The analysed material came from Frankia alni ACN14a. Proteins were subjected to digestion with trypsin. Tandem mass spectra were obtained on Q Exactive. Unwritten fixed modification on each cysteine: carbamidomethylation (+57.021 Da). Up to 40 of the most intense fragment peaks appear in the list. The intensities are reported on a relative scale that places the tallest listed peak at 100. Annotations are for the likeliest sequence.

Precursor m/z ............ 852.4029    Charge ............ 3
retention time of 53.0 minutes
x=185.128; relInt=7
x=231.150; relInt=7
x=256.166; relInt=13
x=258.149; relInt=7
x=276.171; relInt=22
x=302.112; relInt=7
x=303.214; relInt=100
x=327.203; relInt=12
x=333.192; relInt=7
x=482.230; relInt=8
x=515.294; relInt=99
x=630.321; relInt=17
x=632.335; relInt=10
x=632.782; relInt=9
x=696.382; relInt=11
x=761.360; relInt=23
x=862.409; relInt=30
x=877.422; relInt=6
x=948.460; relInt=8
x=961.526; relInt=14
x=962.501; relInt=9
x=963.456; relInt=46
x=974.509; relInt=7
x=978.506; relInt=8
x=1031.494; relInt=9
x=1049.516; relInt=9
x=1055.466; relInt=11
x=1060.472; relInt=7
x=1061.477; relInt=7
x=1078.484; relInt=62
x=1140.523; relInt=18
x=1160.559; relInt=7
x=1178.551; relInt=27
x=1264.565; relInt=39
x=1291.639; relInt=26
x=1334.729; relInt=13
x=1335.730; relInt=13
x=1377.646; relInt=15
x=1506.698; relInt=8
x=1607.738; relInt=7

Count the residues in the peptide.
22 residues long.

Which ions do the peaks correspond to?
258.15	y4++
276.17	b2+
302.11	int. WD
303.21	y2+
333.19	b3+
482.23	y8++
515.29	y4+
630.32	y5+
632.34	b6+
632.78	y10++
761.36	y6+
862.41	y7+
877.42	b8+
948.46	b9+
963.46	y8+
1031.49	b10-H2O+
1049.52	b10+
1055.47	y18++
1060.47	y9-H2O+
1061.48	y9-H2O+ iso1
1078.48	y9+
1140.52	y20++
1178.55	b11+
1264.57	y10+
1291.64	b12+
1377.65	y11+
1506.70	y12+
1607.74	y13+

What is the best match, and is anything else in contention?
1. FKGLGEMNATELWDTTMDPDKR, probability 0.99

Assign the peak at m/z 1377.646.
The ion at m/z 1377.646 is y11+, corresponding to the last 11 residues (LWDTTMDPDKR), charge 1+.